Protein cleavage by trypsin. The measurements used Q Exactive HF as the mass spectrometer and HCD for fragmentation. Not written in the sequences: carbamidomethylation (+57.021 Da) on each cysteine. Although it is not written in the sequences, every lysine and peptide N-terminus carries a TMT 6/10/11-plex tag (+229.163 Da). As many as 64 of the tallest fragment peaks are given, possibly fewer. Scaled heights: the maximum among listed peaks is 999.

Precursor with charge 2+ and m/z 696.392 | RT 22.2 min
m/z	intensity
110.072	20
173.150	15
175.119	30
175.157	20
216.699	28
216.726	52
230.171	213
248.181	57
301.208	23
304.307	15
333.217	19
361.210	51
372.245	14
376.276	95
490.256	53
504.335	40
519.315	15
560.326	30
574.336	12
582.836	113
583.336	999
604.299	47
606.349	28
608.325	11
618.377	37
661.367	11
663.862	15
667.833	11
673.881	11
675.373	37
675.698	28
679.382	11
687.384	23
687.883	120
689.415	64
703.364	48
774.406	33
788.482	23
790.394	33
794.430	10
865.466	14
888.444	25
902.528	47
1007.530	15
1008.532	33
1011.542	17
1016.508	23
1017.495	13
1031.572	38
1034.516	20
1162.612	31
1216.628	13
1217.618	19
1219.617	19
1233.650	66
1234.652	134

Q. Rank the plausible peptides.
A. MENVANQK
Probability: 99%

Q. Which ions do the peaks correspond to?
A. 376.276 y1 | 504.335 y2 | 618.377 y3 | 689.415 y4 | 788.482 y5 | 902.528 y6 | 1031.572 y7 | 361.210 b1 | 490.256 b2 | 604.299 b3 | 703.364 b4 | 774.406 b5 | 888.444 b6 | 1016.508 b7 | 333.217 a1 | 675.373 a4 | 687.384 prec-H2O++ | 687.883 prec-NH3++ | 230.171 intact tag